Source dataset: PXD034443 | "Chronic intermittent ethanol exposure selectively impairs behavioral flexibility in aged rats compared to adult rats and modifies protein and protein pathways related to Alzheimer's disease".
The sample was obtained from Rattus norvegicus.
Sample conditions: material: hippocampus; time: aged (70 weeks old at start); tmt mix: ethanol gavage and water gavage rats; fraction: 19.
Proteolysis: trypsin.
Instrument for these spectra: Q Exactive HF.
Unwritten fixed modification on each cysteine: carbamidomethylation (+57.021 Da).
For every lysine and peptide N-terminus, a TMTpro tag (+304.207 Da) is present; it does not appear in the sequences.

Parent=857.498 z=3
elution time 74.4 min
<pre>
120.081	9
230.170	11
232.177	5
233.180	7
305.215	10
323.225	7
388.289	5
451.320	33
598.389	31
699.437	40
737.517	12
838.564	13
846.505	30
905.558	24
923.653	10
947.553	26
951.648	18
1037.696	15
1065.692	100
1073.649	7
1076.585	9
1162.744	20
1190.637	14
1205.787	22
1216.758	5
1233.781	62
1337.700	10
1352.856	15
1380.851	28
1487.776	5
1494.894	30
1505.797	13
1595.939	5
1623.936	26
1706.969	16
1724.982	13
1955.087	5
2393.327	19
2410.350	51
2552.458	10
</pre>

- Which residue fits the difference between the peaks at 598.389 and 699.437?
  The two peaks differ by 101.048; this matches threonine (T), residue mass 101.048.

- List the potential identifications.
  KTLNPAFNETFTFK
Match probability: 0.99

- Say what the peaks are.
  120.081: F immonium, 305.215: cleaved tag, 451.320: y_1, 598.389: y_2, 699.437: y_3, 737.517: b_1, 838.564: b_2, 846.505: y_4, 923.653: a_3, 947.553: y_5, 951.648: b_3, 1037.696: a_4, 1065.692: b_4, 1162.744: b_5, 1190.637: y_7, 1205.787: a_6, 1216.758: b_6-NH3, 1233.781: b_6, 1337.700: y_8, 1352.856: a_7, 1380.851: b_7, 1487.776: y_10-H2O, 1494.894: b_8, 1505.797: y_10, 1595.939: a_9, 1623.936: b_9, 1706.969: b_10-H2O, 1724.982: b_10, 1955.087: b_12-H2O